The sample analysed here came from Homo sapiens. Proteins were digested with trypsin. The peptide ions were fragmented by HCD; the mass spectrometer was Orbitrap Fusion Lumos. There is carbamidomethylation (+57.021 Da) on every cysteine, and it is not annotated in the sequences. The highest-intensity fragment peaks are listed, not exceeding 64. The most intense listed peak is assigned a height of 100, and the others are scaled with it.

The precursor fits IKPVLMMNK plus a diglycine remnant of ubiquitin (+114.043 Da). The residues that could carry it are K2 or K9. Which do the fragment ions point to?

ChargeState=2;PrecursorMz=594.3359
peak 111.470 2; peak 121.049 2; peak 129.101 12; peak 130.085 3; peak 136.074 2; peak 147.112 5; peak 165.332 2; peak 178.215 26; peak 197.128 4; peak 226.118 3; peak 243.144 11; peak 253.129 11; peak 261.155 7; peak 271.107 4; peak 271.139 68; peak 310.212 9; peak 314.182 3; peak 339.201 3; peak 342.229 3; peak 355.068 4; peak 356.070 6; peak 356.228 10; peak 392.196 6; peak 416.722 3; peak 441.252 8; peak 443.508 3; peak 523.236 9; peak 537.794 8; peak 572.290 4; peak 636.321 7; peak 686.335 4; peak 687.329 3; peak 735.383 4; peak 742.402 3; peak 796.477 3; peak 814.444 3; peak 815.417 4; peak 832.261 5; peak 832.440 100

It is K2, and not K9, that fits b2 at 356.228, y4 at 523.236 and y7 at 832.440. Site = K2; peptide = IK[GG]PVLMMNK.

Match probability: 99%
Peak annotations:
y1: 147.112
y2: 261.155
y3: 392.196
y4: 523.236
y5: 636.321
y6: 735.383
y7: 832.440
y7++: 416.722
y8++: 537.794
b2: 356.228
b6: 796.477
y1-H2O: 129.101
y1-NH3: 130.085
y2-H2O: 243.144
y7-NH3: 815.417
b2-NH3: 339.201
internal-PV: 197.128
internal-PVL: 310.212
internal-PVLM: 441.252
internal-PVLMM: 572.290
internal-PVLMMN: 686.335